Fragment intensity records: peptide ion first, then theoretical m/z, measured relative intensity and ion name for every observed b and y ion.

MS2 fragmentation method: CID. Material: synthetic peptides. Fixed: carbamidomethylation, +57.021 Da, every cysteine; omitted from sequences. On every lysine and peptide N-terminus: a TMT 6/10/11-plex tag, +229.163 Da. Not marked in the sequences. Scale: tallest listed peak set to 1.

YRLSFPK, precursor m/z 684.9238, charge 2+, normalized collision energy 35
375.229 | 0.040 = b4(2+); 376.276 | 0.300 = y1; 393.234 | 0.110 = b1; 410.760 | 0.010 = y5(2+); 448.763 | 0.020 = b5(2+); 473.328 | 1.000 = y2; 488.811 | 0.120 = y6(2+); 497.290 | 0.050 = b6(2+)
549.335 | 0.340 = b2; 620.397 | 0.280 = y3; 662.419 | 0.870 = b3; 707.429 | 0.260 = y4; 749.451 | 0.090 = b4; 820.513 | 0.480 = y5; 896.519 | 0.430 = b5; 976.614 | 0.060 = y6
993.572 | 0.090 = b6

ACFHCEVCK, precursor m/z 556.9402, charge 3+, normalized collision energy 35
268.657 | 0.020 = y2(2+); 318.191 | 0.010 = y3(2+); 373.186 | 0.260 = b4(2+); 376.276 | 0.160 = y1; 382.712 | 0.030 = y4(2+); 453.202 | 0.240 = b5(2+); 461.238 | 0.060 = b2; 462.728 | 0.130 = y5(2+)
517.723 | 1.000 = b6(2+); 531.257 | 0.070 = y6(2+); 536.306 | 0.750 = y2; 567.257 | 0.190 = b7(2+); 604.791 | 0.020 = y7(2+); 608.306 | 0.190 = b3; 635.375 | 0.430 = y3; 647.272 | 0.080 = b8(2+)
684.807 | 0.020 = y8(2+); 745.365 | 0.340 = b4; 764.417 | 0.270 = y4; 924.448 | 0.130 = y5

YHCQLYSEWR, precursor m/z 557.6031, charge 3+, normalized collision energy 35
175.119 | 0.020 = y1; 265.650 | 0.070 = b2(2+); 289.140 | 0.070 = y4(2+); 345.665 | 0.200 = b3(2+); 361.198 | 0.610 = y2; 370.672 | 0.020 = y5(2+); 393.234 | 0.080 = b1; 409.694 | 0.910 = b4(2+)
466.237 | 1.000 = b5(2+); 490.241 | 0.080 = y3; 491.243 | 0.040 = y7(2+); 530.292 | 0.680 = b2; 547.768 | 0.140 = b6(2+); 571.258 | 0.200 = y8(2+); 577.273 | 0.510 = y4; 591.284 | 0.050 = b7(2+)
639.788 | 0.020 = y9(2+); 655.805 | 0.360 = b8(2+); 690.323 | 0.150 = b3; 740.336 | 0.900 = y5; 818.382 | 0.040 = b4; 853.420 | 0.410 = y6; 931.466 | 0.030 = b5; 981.479 | 0.080 = y7

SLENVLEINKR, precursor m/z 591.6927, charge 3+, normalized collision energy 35
175.119 | 0.038 = y1; 266.692 | 0.026 = y2(2+); 317.202 | 0.064 = b1; 323.714 | 0.026 = y3(2+); 380.256 | 1.000 = y4(2+); 430.286 | 0.077 = b2; 444.777 | 0.051 = y5(2+); 501.319 | 0.077 = y6(2+)
532.377 | 0.013 = y2; 550.853 | 0.064 = y7(2+); 559.329 | 0.205 = b3; 607.875 | 0.321 = y8(2+); 646.420 | 0.051 = y3; 672.396 | 0.103 = y9(2+); 673.372 | 0.423 = b4; 728.938 | 0.244 = y10(2+)
759.504 | 0.077 = y4; 772.440 | 0.782 = b5; 799.980 | 0.474 = b10(2+); 885.524 | 0.141 = b6; 888.546 | 0.077 = y5; 1001.630 | 0.064 = y6; 1014.567 | 0.346 = b7; 1127.651 | 0.026 = b8
1241.694 | 0.013 = b9